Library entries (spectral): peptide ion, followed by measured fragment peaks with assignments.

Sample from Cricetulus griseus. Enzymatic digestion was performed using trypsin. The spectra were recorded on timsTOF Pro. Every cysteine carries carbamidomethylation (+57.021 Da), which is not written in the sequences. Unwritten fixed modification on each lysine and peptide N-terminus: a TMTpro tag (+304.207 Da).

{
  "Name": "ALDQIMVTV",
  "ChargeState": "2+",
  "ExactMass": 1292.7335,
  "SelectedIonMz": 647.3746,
  "msms": [[104.055,0.11,"immonium M"],[115.051,0.07],[118.083,0.11],[120.083,0.20],[136.075,0.08],[144.101,0.20],[150.025,0.05],[159.095,0.27],[166.087,0.08],[169.146,0.05],[170.063,0.05],[173.141,0.14],[187.095,0.05],[201.125,0.09,"y2-H2O"],[203.121,0.06],[210.090,0.05],[217.098,0.06],[219.134,0.09,"y2"],[223.072,0.08],[253.244,0.89],[255.246,0.99],[259.261,1.00],[263.274,0.86],[265.284,0.71],[283.168,0.07],[313.222,0.06],[321.196,0.04],[333.191,0.12],[338.203,0.06],[345.170,0.04],[376.253,0.10,"b1"],[392.244,0.08],[408.744,0.04],[418.296,0.04],[431.234,0.05,"y4-H2O"],[451.316,0.06],[489.331,0.15,"b2"],[491.236,0.07],[533.322,0.08],[595.336,0.05],[603.377,0.05],[604.362,0.36,"b3"],[621.388,0.04],[632.392,0.05],[635.369,0.04],[637.369,0.08],[675.402,0.17],[691.367,0.06],[704.426,0.07,"a4"],[705.427,0.36],[731.417,0.07],[732.418,0.72,"b4"],[737.455,0.06],[773.478,0.06],[775.479,0.10],[804.454,0.05],[818.494,0.09],[822.454,0.10],[845.498,0.45,"b5"],[895.694,0.05],[899.628,0.07],[905.508,0.07],[923.525,0.05],[976.517,0.06]]
}
Estimated probability: 0.98

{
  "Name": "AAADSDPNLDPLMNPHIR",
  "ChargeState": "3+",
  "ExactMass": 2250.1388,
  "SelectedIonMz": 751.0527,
  "msms": [[110.074,0.28,"immonium H"],[136.077,0.43],[173.146,0.06],[175.112,0.17],[185.090,0.08],[207.142,0.05],[212.099,0.15],[229.170,0.06],[235.122,0.05],[237.093,0.08],[251.118,0.05],[253.243,0.62],[255.248,0.88],[259.264,0.79],[263.276,0.90],[265.284,0.83],[275.107,0.13],[277.124,0.07],[287.137,0.06],[301.103,0.07],[313.148,0.09],[331.161,0.09],[333.158,0.18],[335.158,0.06],[365.274,0.11],[367.206,0.10],[376.252,0.08,"b1"],[395.211,0.05],[440.213,0.05,"int. DPNL"],[444.243,0.05],[447.291,0.10,"b2"],[451.320,0.05],[518.329,0.11,"b3"],[522.328,0.17],[545.313,0.05],[565.340,0.05],[620.358,0.16],[630.303,0.05],[633.356,0.25,"b4"],[635.400,0.04],[636.369,0.22,"y5"],[667.394,0.05],[692.387,0.05],[703.388,0.05],[761.360,0.05],[767.398,0.15,"y6"],[817.414,0.13,"b6-H2O"],[834.434,0.09],[835.413,1.00,"b6"],[851.483,0.07],[880.488,0.12,"y7"],[905.503,0.06],[922.533,0.06],[960.513,0.09,"y8-NH3"],[977.536,0.94,"y8"],[979.538,0.05],[999.495,0.06],[1046.511,0.08,"b8"],[1074.568,0.05,"y9-H2O"],[1077.556,0.05],[1092.546,0.21],[1357.716,0.06],[1500.847,0.27],[1560.557,0.05]]
}
Estimated probability: 0.99